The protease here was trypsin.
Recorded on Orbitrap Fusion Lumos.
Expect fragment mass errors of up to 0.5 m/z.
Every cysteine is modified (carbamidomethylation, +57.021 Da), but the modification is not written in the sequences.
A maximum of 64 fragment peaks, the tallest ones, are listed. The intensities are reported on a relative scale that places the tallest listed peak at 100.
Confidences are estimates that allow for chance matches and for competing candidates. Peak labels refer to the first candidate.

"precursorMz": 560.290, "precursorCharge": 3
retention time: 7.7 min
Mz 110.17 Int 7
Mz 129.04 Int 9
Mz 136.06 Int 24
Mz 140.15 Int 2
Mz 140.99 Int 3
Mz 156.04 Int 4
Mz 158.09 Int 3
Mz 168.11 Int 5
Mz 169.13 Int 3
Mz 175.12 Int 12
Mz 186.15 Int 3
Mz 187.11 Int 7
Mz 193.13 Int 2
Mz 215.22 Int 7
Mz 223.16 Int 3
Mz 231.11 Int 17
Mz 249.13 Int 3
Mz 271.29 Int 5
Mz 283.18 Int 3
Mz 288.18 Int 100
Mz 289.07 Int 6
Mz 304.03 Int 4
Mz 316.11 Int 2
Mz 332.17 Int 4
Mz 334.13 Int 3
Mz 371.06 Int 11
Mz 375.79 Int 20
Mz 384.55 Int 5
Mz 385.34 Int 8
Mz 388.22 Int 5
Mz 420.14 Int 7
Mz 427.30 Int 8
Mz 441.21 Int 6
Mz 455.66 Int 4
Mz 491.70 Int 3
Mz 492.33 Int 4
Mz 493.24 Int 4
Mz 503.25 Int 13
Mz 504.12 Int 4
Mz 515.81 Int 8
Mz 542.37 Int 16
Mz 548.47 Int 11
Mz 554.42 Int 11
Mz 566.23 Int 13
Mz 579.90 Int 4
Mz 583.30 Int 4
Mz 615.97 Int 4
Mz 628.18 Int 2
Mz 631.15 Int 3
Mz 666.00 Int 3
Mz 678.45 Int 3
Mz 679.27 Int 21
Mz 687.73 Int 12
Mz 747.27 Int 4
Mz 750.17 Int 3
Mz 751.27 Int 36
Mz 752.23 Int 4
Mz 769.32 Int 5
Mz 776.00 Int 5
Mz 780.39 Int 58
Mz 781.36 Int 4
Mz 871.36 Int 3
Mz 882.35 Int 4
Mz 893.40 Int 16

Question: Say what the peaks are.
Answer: H immonium (110.17), Y immonium (136.06), y1 (175.12), b2 (186.15), y2 (288.18), y8^2+ (515.81), b10-H2O^2+ (548.47), precursor-H2O^3+ (554.42), y4 (566.23), y9^2+ (579.90), y11^2+ (666.00), y5 (679.27), b12-H2O^2+ or b12-NH3^2+ (687.73), b7-NH3 (769.32), y13^2+ (776.00), y6 (780.39), y6 iso1 (781.36), y7 (893.40)

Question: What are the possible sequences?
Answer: QGYGDKHITLYDIR
ID confidence: 99%

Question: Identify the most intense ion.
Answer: The peak at m/z 288.18 is the ion y2, which here means the last 2 residues (IR), charge 1+.